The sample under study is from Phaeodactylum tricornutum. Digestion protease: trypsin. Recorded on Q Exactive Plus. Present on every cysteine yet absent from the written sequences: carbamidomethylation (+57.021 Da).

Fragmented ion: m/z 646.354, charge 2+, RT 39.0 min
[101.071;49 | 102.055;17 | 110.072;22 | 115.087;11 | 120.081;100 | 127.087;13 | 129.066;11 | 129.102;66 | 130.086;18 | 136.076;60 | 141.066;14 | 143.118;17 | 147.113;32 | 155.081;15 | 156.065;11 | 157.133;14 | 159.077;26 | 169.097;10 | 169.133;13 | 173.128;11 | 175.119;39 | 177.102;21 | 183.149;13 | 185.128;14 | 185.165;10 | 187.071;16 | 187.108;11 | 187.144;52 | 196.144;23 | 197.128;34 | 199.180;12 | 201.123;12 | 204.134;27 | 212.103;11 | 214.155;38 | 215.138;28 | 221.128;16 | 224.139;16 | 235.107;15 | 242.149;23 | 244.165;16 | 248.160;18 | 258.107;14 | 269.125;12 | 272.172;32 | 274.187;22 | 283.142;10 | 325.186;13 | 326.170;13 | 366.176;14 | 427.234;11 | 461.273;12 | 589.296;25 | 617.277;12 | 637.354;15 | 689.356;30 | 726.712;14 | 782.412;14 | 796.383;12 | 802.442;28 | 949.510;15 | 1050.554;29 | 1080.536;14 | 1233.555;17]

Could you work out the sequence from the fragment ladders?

The precursor, m/z 646.354 with charge state 2+, has neutral mass 1290.693 Da.

y ions: C-terminus first, starting mass water plus a proton (19.018):
y1 147.113: +128.095 = K
y2 248.160: +101.047 = T
y4 461.273: +213.113 = a gap, perhaps G + R, or N + V
y6 689.356: +228.083 = a gap, perhaps M + P, or N + N
y7 802.442: +113.086 = L/I
y8 949.510: +147.068 = F
y9 1050.554: +101.044 = T
Gap between the last y ion and the whole peptide (MH+): 241.15 = a gap, perhaps L/I + Q

Partial sequence: [241.15 Da]TFL[228.083 Da][213.113 Da]TK. I and L are not distinguished.

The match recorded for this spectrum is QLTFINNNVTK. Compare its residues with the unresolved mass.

241.15 Da is QL, whose residues add up to 241.143.
228.083 Da is NN, whose residues add up to 228.086.
213.113 Da is NV, whose residues add up to 213.111.
Whole peptide: calculated 1290.693 Da, measured 1290.693.

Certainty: secure, 99%
Ions assigned:
101.071 a1
120.081 Imm-F
129.102 y1-H2O
130.086 y1-NH3
147.113 y1
214.155 a2
224.139 b2-H2O
242.149 b2
248.160 y2
325.186 b3-H2O
326.170 b3-NH3
461.273 y4
637.354 p-H2O++
689.356 y6
802.442 y7
949.510 y8
1050.554 y9